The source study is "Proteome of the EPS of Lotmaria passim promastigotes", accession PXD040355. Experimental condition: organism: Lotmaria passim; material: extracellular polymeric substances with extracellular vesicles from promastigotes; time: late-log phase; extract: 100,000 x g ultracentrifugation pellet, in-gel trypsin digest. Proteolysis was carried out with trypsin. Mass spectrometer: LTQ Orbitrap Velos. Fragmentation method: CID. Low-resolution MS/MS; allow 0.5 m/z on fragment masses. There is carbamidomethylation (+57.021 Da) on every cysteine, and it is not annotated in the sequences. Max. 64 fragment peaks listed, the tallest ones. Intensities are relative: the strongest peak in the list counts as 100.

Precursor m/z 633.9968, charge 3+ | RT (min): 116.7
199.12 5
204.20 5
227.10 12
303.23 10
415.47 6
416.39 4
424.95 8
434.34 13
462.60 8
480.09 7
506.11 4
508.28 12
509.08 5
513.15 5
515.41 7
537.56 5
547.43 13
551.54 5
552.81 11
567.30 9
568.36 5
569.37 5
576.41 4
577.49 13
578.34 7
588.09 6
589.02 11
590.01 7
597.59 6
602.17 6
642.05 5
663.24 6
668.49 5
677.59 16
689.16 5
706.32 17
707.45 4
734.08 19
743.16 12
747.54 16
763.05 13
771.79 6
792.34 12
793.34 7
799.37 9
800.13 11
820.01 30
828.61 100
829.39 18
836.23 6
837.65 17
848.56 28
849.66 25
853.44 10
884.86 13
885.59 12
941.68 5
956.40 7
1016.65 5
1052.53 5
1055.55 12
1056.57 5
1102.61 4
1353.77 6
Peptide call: ILMSNFFAQTEALMVGK
Assignment confidence: very high, 99%
Not ruled out: none close
Precursor mass error: +2.7 ppm
Intensity explained: 53%
Bonds covered: 10 of 16
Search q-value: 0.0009
Order not fixed by the main ion series: M3-F6, A8-Q9, G16-K17
Assignments: a2 = 199.12; y2 = 204.20; b2 = 227.10; y3 = 303.23; y8²⁺ = 424.95; y4 = 434.34; y10-H2O²⁺ = 515.41; y5 = 547.43; b10²⁺ = 577.49; y11-H2O²⁺ = 589.02; b11²⁺ = 642.05; b12-H2O²⁺ = 668.49; b12²⁺ = 677.59; b6 = 706.32; b6 13C = 707.45; b13²⁺ = 734.08; y7 = 747.54; y14-H2O²⁺ = 763.05; b14²⁺ = 799.37; y15-H2O²⁺ = 828.61; y15²⁺ = 837.65; y8 = 848.56; b7 = 853.44; b9 = 1052.53; b12 = 1353.77